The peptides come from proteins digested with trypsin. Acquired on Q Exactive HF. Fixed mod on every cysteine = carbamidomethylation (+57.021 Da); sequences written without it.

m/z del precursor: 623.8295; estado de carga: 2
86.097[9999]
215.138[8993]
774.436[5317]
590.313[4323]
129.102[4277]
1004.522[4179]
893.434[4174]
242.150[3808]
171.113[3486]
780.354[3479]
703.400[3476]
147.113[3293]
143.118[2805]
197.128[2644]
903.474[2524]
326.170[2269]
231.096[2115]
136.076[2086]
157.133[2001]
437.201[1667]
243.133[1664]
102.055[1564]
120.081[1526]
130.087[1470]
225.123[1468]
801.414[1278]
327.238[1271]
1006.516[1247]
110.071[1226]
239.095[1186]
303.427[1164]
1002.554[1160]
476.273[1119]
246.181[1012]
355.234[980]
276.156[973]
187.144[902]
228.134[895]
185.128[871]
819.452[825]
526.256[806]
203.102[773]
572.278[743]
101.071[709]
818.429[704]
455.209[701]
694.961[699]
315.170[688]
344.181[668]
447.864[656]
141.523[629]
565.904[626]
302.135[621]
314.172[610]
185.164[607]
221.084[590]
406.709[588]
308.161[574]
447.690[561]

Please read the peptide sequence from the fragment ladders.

The precursor ion at m/z 623.8295 carries charge 2+, so its neutral mass is 1245.644 Da.

y series | from C-terminus | start H2O + H+ (19.018):
y1 147.113: +128.095 = K
y2 276.156: +129.043 = E
y4 476.273: +200.117 = maybe L/I + S, or T + V; order not shown
y5 590.313: +114.040 = N
y6 703.400: +113.087 = L/I
y7 774.436: +71.036 = A
y8 903.474: +129.038 = E
y9 1004.522: +101.048 = T
Last y -> MH+ (whole peptide): 242.13 = maybe E + L/I, or K + N; order not shown

b series, N-terminal end first, starting from the mass of a proton (1.007):
b2 243.133: +242.126 = maybe E + L/I, or K + N; order not shown
b3 344.181: +101.048 = T

Putting the steps together: [242.126 Da]TEALN[200.117 Da]EK. This is not a full sequence. Each L may be isoleucine.

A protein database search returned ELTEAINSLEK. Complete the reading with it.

EL accounts for the 242.126 gap (calc. 242.127).
SL accounts for the 200.117 gap (calc. 200.116).
The peptide's calculated mass is 1245.645 Da.

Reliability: 99%
Peak identities: immonium L/I = 86.097 | a2 = 215.138 | y7 = 774.436 | y5 = 590.313 | y1-H2O = 129.102 | y9 = 1004.522 | y6 = 703.400 | y1 = 147.113 | y8 = 903.474 | b3-H2O = 326.170 | internal TE = 231.096 | internal AI-CO = 157.133 | b2 = 243.133 | a1 = 102.055 | y1-NH3 = 130.087 | b2-H2O = 225.123 | y4 = 476.273 | y2 = 276.156 | internal IN = 228.134 | internal AI = 185.128 | b5-H2O = 526.256 | internal TE-CO = 203.102 | b4-H2O = 455.209 | b3 = 344.181 | internal TEA = 302.135 | internal EAI = 314.172